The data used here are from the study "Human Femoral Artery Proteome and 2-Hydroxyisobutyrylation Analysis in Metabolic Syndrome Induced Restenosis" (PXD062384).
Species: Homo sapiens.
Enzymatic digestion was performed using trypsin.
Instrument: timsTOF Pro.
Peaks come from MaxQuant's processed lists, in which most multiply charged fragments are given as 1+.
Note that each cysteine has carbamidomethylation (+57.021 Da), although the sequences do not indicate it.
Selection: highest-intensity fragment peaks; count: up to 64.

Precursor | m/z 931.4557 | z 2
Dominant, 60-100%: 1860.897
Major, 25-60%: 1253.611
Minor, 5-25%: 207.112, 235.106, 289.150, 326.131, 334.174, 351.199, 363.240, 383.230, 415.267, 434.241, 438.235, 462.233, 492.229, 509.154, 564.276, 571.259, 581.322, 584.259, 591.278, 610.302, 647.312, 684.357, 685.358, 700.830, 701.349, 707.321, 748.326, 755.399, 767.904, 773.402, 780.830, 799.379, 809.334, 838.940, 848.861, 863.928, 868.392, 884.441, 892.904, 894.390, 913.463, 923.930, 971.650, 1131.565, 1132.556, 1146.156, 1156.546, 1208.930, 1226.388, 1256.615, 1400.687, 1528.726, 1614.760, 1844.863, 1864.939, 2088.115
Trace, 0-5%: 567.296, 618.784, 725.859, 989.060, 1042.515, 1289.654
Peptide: SFVQFPNASEAHLAMGR (very strong)
PTMs: none
Calculated mass: 1860.8941 Da
Error: +1.5 ppm
Bond coverage: 9 of 16
Source protein: Double-stranded RNA-specific editase 1 (ADARB1, P78563)
Taxon: Homo sapiens
Observed mass: 1860.897 Da
Stretches of unproven order: S1-F2, A8-S9, H12-R17
Peaks accounted for: {"a2": 207.112, "b2": 235.106, "b3": 334.174, "a4": 434.241, "b4": 462.233, "y12-NH3^2": 618.784, "y6": 684.357, "y13^2": 700.830, "y7": 755.399, "y8": 884.441, "y10": 1042.515, "y11": 1156.546, "y12": 1253.611, "y13": 1400.687, "y14": 1528.726}